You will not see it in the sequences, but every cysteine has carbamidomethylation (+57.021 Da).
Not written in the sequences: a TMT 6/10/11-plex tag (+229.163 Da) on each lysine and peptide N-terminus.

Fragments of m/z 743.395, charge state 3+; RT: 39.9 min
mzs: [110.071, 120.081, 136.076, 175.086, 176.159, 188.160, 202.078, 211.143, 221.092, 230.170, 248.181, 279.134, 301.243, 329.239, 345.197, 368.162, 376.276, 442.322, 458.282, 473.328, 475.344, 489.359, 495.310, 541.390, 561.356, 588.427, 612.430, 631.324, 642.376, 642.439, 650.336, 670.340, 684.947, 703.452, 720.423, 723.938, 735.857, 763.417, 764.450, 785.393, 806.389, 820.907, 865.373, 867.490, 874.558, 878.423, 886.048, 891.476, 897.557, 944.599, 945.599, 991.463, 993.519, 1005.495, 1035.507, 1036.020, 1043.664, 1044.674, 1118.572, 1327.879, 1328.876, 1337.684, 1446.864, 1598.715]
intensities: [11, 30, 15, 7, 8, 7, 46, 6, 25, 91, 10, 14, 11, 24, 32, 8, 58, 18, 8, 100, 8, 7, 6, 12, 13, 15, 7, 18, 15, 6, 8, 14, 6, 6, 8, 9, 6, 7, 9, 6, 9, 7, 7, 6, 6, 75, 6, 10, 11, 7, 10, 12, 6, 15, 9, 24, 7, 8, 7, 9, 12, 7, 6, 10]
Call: GETNIFPVTEMVADPK with a sodium ion in place of a proton (+21.982 Da); the site is not settled
Probability: 0.40
Measured neutral mass: 2227.163 Da
Ion assignments: immonium F 120.08, cleaved tag 230.17, y1 376.28, y2 473.33, b4 631.32, b6 891.48, y10 1337.68

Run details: The sample was taken from Chryseobacterium sp. P567. Sample conditions: strain: WX1; material: cells; time: 24 h; medium: doxycycline degradation medium. Proteins were subjected to digestion with trypsin. Peptides were fragmented with HCD and the spectra were recorded on Orbitrap Exploris 480.